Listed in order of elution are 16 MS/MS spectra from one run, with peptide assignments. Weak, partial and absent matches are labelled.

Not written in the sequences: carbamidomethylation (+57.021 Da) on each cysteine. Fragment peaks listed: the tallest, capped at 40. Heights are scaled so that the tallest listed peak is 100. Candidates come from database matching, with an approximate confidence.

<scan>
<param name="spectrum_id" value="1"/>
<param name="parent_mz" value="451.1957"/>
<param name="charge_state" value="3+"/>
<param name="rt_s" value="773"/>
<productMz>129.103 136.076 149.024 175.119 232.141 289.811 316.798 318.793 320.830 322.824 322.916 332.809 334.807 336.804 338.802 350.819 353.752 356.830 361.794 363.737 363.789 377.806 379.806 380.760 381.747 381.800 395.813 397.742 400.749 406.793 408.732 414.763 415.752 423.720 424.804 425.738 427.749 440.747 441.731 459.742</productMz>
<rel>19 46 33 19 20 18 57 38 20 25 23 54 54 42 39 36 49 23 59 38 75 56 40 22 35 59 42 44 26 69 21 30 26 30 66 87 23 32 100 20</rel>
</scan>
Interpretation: EHGNSPGYYDGR, probability 30% / none of these, probability 70%
Marked peaks:
Imm-Y 136.076
y(2) 232.141
y(1) 175.119

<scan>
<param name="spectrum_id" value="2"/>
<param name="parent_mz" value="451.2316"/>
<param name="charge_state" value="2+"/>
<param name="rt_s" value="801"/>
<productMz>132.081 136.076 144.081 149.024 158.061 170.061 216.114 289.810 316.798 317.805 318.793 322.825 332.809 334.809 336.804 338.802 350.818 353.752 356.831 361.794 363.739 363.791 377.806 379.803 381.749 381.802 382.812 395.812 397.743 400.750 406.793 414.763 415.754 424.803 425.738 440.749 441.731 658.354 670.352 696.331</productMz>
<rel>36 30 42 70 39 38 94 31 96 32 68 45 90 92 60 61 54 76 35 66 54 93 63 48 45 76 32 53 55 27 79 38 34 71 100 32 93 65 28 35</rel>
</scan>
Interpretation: no reliable match

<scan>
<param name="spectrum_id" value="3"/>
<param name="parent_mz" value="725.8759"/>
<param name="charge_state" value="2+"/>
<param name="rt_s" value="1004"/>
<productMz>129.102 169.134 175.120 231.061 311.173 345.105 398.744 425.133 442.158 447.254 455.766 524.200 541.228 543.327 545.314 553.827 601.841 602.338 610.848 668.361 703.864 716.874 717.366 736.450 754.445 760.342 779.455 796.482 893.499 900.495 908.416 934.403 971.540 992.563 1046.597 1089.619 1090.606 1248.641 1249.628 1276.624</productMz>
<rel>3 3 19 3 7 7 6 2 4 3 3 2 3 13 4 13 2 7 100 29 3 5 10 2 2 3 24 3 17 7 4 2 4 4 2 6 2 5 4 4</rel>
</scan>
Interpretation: DDNPVNPRPGTLR, probability 98%
Backbone bonds with an ion: 8 of 12
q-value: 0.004
Marked peaks:
y(11) 2+ 610.848
y(12) 2+ 668.361
y(7)-NH3 779.455
y(1) 175.120
y(8)-NH3 893.499
y(10) 2+ 553.827
y(5) 543.327
precursor-NH3 2+ 717.366
y(11)-NH3 2+ 602.338
b(3) 345.105
int NPV 311.173
y(7) 2+ 398.744
y(10)-NH3 1089.619
precursor-H2O 2+ 716.874
a(12) 1248.641
b(12) 1276.624
y(9)-NH3 992.563
y(10)-NH3 2+ 545.314
b(4) 442.158
b(8) 908.416
b(2) 231.061
b(5) 541.228
y(7) 796.482
y(8)-NH3 2+ 447.254
y(8) 2+ 455.766
y(11)-H2O 2+ 601.841
b(4)-NH3 425.133
b(5)-NH3 524.200

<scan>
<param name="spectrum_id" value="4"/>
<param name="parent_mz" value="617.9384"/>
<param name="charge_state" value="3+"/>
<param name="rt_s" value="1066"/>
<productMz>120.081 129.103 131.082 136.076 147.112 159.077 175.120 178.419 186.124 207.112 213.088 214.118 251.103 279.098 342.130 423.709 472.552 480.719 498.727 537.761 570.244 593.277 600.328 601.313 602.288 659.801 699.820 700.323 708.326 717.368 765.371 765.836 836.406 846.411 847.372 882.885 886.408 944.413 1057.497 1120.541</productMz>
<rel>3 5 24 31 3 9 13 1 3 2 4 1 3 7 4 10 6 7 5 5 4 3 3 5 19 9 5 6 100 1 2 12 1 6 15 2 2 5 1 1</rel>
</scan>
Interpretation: SAYDPDEIDEEQRER, probability 99%
Backbone bonds with an ion: 10 of 14
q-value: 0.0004
Marked peaks:
y(11) 2+ 708.326
Imm-Y 136.076
a(2) 131.082
y(9) 2+ 602.288
y(13) 2+ 847.372
y(1) 175.120
y(12) 2+ 765.836
y(6) 2+ 423.709
y(10) 2+ 659.801
b(2) 159.077
int YD 279.098
y(11)-NH3 2+ 13C 700.323
y(6) 846.411
y(7)-NH3 944.413
y(11)-NH3 2+ 699.820
y(8) 2+ 537.761
int DP 213.088
int PDEID 570.244
int PDE 342.130
int YD-CO 251.103
y(9)-H2O 2+ 593.277
y(14) 2+ 882.885
y(5) 717.368
y(8)-NH3 1057.497

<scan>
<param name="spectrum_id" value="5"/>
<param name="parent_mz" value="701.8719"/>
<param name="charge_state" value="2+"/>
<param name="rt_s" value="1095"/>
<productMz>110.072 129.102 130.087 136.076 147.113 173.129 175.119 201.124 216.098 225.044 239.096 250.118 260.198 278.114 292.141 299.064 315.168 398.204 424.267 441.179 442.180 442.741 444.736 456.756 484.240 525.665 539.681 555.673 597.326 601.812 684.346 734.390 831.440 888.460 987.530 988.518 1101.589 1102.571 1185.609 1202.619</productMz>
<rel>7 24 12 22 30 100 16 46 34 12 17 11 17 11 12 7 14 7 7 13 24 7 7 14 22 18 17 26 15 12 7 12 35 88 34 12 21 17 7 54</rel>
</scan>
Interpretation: TVTNVGPHISSYK, probability 99%
Backbone bonds with an ion: 8 of 12
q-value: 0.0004
Marked peaks:
a(2) 173.129
y(8) 888.460
y(11) 1202.619
b(2) 201.124
y(7) 831.440
y(9) 987.530
int TN 216.098
y(1) 147.113
y(1)-H2O 129.102
Imm-Y 136.076
y(4) 484.240
y(5) 597.326
int VTN 315.168
y(1)-NH3 130.087
y(6) 734.390
int GPH 292.141
b(10)-H2O 988.518
y(11) 2+ 601.812
b(4)-H2O 398.204
y(8) 2+ 444.736
Imm-H 110.072

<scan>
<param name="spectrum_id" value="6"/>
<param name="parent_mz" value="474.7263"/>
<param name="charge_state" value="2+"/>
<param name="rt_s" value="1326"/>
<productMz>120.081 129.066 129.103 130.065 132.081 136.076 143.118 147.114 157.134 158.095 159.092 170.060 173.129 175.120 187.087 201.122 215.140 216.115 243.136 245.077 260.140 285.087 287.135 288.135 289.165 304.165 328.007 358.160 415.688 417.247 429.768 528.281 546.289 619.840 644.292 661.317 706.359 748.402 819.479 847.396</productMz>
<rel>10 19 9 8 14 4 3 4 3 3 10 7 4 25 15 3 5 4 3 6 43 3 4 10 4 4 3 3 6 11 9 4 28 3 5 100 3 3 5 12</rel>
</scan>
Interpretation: TWDELER, probability 99%
Backbone bonds with an ion: 6 of 6
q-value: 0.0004
Marked peaks:
y(5) 661.317
a(2) 260.140
y(4) 546.289
y(1) 175.120
y(6) 847.396
y(3) 417.247
b(2) 288.135
Imm-W 159.092
int DE 245.077
y(6)-NH3 2+ 415.688
y(5)-NH3 644.292
int EL-CO 215.140
y(2)-NH3 287.135
y(2) 304.165
y(4)-H2O 528.281
int EL 243.136
y(1)-NH3 158.095
int DEL 358.160

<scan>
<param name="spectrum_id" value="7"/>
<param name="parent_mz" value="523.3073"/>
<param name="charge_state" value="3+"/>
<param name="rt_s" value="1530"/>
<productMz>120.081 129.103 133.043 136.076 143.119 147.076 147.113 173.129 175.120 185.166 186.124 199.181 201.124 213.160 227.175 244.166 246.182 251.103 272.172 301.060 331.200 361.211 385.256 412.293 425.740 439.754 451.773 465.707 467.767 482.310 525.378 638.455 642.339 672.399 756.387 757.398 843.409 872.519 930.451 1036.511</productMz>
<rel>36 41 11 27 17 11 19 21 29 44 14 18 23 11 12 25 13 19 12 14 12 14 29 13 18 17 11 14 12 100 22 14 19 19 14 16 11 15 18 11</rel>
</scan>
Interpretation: GKLILISSNCPPLR, probability 99%
Backbone bonds with an ion: 10 of 13
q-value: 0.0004
Marked peaks:
y(4) 482.310
y(3) 385.256
y(1) 175.120
b(5) 525.378
y(5) 642.339
y(8) 930.451
y(6) 756.387
b(2) 186.124
b(6) 638.455
b(4) 412.293
Imm-C(cam) 133.043
y(7) 843.409

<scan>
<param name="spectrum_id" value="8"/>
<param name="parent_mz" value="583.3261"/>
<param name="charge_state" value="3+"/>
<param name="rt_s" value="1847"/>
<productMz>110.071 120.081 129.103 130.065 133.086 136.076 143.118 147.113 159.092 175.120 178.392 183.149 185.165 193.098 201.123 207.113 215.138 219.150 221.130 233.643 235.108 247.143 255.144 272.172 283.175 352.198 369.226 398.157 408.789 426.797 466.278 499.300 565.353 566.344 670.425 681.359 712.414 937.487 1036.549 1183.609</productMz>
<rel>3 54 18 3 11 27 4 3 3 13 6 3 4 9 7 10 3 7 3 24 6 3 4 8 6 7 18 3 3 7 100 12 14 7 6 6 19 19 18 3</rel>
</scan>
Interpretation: LKFEFSGGAVFVPPPR, probability 90%
Backbone bonds with an ion: 7 of 15
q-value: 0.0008
Marked peaks:
y(4) 466.278
Imm-F 120.081
y(4) 2+ 233.643
y(6) 712.414
b(9) 937.487
y(3) 369.226
b(10) 1036.549
y(5) 565.353
y(1) 175.120
int FS-CO 207.113
y(2) 272.172
int VF-CO 219.150
y(3)-NH3 352.198
b(13)-H2O 2+ 681.359
int FS 235.108
y(5) 2+ 283.175
y(2)-NH3 255.144
int VF 247.143
b(11) 1183.609

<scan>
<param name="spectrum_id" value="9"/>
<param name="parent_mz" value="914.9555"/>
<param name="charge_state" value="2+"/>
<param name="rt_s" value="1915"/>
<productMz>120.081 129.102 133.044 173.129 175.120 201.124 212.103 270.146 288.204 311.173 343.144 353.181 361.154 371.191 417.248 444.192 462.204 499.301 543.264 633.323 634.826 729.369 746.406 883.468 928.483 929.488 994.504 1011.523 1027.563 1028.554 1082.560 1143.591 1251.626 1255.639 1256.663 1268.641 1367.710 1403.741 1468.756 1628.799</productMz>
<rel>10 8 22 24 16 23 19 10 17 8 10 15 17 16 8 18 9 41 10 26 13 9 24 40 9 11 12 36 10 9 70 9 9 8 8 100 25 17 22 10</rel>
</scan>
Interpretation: SLCTVWAQHLSEELR, probability 99%
Backbone bonds with an ion: 12 of 14
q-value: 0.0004
Marked peaks:
y(10) 1268.641
y(9) 1082.560
y(7) 883.468
y(8) 1011.523
y(5) 633.323
y(11) 1367.710
a(2) 173.129
y(6) 746.406
b(2) 201.124
y(12) 1468.756
Imm-C(cam) 133.044
b(4)-H2O 444.192
y(2) 288.204
b(3) 361.154
y(1) 175.120
y(10) 2+ 634.826
y(8)-NH3 994.504
b(5)-H2O 543.264
b(3)-H2O 343.144
y(13) 1628.799
y(10)-NH3 1251.626
b(4) 462.204
y(3) 417.248

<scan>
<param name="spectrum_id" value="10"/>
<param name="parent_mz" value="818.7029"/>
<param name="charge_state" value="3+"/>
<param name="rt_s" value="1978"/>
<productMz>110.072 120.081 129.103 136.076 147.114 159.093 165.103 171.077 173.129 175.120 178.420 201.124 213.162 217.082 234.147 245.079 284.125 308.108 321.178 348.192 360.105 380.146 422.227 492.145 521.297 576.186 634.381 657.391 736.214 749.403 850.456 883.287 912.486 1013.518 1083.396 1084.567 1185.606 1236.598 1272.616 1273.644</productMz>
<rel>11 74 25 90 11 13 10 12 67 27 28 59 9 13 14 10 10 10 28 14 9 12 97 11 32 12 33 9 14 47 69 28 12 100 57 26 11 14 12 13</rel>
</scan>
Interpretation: SLFCSEDEDVSTAYTDLVTSSK, probability 99%
Backbone bonds with an ion: 14 of 21
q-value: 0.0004
Marked peaks:
y(9) 1013.518
y(4) 422.227
Imm-Y 136.076
Imm-F 120.081
y(8) 850.456
a(2) 173.129
b(2) 201.124
b(9) 1083.396
y(7) 749.403
y(6) 634.381
y(5) 521.297
y(3) 321.178
y(10) 1084.567
y(1)-H2O 129.103
y(2) 234.147
b(3) 348.192
int SE 217.082
int YTD 380.146
int CSED 492.145
y(1) 147.114
y(11) 1185.606
int ED 245.079
int FC 308.108
int DED 360.105
int LV 213.162

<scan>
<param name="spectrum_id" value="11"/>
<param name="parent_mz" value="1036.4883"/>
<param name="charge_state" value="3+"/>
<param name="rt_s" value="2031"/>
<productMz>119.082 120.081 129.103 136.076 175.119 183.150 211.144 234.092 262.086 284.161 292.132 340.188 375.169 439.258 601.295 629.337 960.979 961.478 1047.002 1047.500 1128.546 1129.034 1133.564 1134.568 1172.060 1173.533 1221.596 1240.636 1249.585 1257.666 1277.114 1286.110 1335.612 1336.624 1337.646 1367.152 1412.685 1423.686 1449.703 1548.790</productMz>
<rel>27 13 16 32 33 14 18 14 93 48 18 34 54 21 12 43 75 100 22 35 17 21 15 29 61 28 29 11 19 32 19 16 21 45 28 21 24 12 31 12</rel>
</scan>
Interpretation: TCLYQVSYGDGSFTVGDFSTETLTFRR, probability 90%
Backbone bonds with an ion: 9 of 26
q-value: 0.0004
Marked peaks:
y(17) 2+ 13C 961.478
b(2) 262.086
y(17) 2+ 960.979
y(21) 2+ 1172.060
b(3) 375.169
y(10) 2+ 629.337
y(19) 2+ 13C 1047.500
y(1) 175.119
y(10) 1257.666
Imm-Y 136.076
y(22) 2+ 1221.596
y(12)-NH3 1412.685
y(19) 2+ 1047.002
y(24) 2+ 1367.152
y(23)-NH3 2+ 1277.114
int YQ 292.132
y(20) 2+ 1128.546
a(2) 234.092
Imm-F 120.081
y(25) 2+ 1423.686
y(10)-NH3 1240.636

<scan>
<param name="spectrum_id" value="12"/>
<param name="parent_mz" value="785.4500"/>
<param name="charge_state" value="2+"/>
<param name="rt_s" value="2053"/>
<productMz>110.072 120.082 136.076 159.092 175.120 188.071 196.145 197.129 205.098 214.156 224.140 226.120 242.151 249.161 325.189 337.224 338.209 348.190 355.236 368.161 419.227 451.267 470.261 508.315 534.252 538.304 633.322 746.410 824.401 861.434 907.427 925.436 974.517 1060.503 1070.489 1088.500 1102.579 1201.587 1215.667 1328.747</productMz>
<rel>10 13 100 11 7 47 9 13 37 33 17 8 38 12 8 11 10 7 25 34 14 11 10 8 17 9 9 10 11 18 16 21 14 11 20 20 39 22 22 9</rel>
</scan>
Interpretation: QLILGAIDLVDANSK, probability 99%
Backbone bonds with an ion: 10 of 14
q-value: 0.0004
Marked peaks:
y(11) 1102.579
b(2) 242.151
a(2) 214.156
b(3) 355.236
y(12) 1215.667
y(8) 861.434
b(2)-H2O 224.140
y(5) 534.252
y(9) 974.517
y(4) 419.227
b(3)-H2O 337.224
y(7) 746.410
b(3)-NH3 338.209
y(13) 1328.747
y(6) 633.322
b(5)-NH3 508.315
y(3) 348.190

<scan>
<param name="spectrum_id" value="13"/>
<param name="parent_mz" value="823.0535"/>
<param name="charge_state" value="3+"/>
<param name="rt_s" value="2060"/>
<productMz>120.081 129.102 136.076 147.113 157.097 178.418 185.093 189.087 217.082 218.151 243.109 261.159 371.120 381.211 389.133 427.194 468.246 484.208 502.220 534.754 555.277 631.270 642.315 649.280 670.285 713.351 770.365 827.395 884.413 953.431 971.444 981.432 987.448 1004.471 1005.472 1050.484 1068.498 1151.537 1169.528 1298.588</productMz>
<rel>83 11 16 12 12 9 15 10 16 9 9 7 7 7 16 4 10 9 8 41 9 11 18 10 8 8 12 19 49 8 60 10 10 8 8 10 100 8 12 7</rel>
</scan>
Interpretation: SEGDLFLNGAFFTPSGGGASSSYAK, probability 99%
Backbone bonds with an ion: 19 of 24
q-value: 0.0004
Marked peaks:
y(12) 1068.498
Imm-F 120.081
y(11) 971.444
y(10) 884.413
y(12) 2+ 534.754
y(9) 827.395
y(6) 642.315
b(2) 217.082
Imm-Y 136.076
b(4) 389.133
int PS 185.093
y(8) 770.365
int PS-CO 157.097
y(1) 147.113
y(13) 1169.528
b(6)-H2O 631.270
y(1)-H2O 129.102
y(4) 468.246
y(12)-H2O 1050.484
a(2) 189.087
b(6) 649.280
b(10)-NH3 987.448
b(5)-H2O 484.208
y(5) 555.277
y(2) 218.151
int NGA 243.109
b(11) 1151.537
y(11)-H2O 953.431
y(7) 713.351
b(10) 1004.471
b(10) 13C 1005.472
b(5) 502.220
b(4)-H2O 371.120
b(12) 1298.588
int LF 261.159
y(3) 381.211
int PSGGGA 427.194

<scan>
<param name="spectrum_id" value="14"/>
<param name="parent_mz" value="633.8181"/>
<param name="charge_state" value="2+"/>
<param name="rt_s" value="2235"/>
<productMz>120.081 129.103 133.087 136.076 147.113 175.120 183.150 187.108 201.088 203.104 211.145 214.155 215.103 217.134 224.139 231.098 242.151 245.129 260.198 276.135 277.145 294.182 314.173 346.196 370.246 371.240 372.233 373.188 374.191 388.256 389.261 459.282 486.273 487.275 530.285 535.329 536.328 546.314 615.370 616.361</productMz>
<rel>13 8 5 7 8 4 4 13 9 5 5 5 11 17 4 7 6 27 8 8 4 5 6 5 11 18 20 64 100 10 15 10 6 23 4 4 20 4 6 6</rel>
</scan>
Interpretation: DVVFEFPITEA, probability 60% / none of these, probability 40%
Marked peaks:
a(2) 187.108
Imm-F 120.081
b(2) 215.103
y(2)-H2O 201.088
b(3) 314.173
y(5) 530.285

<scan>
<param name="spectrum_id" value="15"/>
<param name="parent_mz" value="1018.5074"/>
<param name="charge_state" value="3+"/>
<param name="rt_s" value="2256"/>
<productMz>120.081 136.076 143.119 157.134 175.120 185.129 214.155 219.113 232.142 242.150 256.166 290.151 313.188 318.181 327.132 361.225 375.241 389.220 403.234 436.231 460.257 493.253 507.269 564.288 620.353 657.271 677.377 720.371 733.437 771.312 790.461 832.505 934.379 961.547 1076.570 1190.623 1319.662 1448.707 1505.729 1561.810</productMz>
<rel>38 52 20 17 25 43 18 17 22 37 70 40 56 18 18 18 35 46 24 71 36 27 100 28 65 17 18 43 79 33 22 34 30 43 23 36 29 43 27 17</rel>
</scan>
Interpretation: no confident match

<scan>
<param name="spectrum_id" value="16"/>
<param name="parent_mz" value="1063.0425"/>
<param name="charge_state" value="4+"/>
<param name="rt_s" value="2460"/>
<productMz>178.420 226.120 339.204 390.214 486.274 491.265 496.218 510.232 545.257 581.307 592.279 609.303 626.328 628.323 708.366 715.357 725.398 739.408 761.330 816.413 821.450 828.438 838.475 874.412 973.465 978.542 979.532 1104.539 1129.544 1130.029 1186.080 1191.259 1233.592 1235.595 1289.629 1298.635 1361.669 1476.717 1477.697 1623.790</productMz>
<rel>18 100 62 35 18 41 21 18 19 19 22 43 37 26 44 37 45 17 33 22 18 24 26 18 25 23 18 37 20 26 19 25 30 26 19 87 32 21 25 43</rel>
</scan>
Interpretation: VGNQNLVLGTLSTENIPQLFCDLVFDKEFELSHTWGK, probability 90%
Backbone bonds with an ion: 15 of 36
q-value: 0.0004
Marked peaks:
int PQ 226.120
y(21) 2+ 1298.635
int IPQ 339.204
b(7) 725.398
b(7)-NH3 708.366
b(6)-NH3 609.303
y(13) 1623.790
y(4) 491.265
b(6) 626.328
y(6) 715.357
y(9) 1104.539
y(3) 390.214
int PQLFCD 761.330
y(10) 1233.592
y(5) 628.323
b(8) 838.475
y(7) 828.438
b(10)-H2O 978.542
b(5)-NH3 496.218
y(12) 1476.717
y(18) 2+ 1129.544
y(21)-H2O 2+ 1289.629
y(19) 2+ 1186.080
b(10)-NH3 979.532
int PQLF 486.274
b(8)-NH3 821.450

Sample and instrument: Species sampled: Arabidopsis thaliana. Proteins were digested with trypsin. The measurements used Orbitrap Fusion Lumos as the mass spectrometer and HCD for fragmentation.